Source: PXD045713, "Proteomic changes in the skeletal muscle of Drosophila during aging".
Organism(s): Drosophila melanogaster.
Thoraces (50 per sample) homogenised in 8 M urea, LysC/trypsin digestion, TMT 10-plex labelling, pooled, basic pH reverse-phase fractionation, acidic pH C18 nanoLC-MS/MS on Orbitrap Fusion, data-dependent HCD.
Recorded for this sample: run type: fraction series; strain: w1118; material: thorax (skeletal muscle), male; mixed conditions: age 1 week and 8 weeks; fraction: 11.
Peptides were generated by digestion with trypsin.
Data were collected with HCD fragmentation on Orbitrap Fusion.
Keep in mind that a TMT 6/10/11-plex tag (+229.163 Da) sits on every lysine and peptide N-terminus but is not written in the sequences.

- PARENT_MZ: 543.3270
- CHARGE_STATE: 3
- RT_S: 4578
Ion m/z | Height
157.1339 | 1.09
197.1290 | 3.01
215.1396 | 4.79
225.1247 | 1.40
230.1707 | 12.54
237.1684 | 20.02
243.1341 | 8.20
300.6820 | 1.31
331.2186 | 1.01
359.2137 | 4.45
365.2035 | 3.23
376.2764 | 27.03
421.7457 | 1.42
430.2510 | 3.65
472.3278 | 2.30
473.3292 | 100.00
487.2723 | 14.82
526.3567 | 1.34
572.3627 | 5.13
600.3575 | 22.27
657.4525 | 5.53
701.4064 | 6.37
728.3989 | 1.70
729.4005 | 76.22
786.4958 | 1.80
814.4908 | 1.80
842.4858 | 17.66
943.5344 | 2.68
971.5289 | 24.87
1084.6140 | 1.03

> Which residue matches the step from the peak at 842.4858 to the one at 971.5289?
gap=129.0431; residue=glutamate (E); residue mass=129.0426

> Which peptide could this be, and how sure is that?
EAGLEIELAPK, 99%

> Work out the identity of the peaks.
y_2 at 473.3292, b_5 at 729.4005, y_1 at 376.2764, b_7 at 971.5289, b_4 at 600.3575, y_2^2+ at 237.1684, b_6 at 842.4858, b_3 at 487.2723, tag ion at 230.1707, int LE at 243.1341, a_5 at 701.4064, y_4 at 657.4525, a_4 at 572.3627, int LE-CO at 215.1396, b_1 at 359.2137, b_2 at 430.2510, a_7 at 943.5344, y_5 at 786.4958, parent^2+ at 814.4908, int LE-H2O at 225.1247, y_3-H2O at 526.3567, b_8 at 1084.6140, a_1 at 331.2186

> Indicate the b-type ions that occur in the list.
b1, b2, b3, b4, b5, b6, b7 and b8.

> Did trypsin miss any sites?
Missed cleavages: none.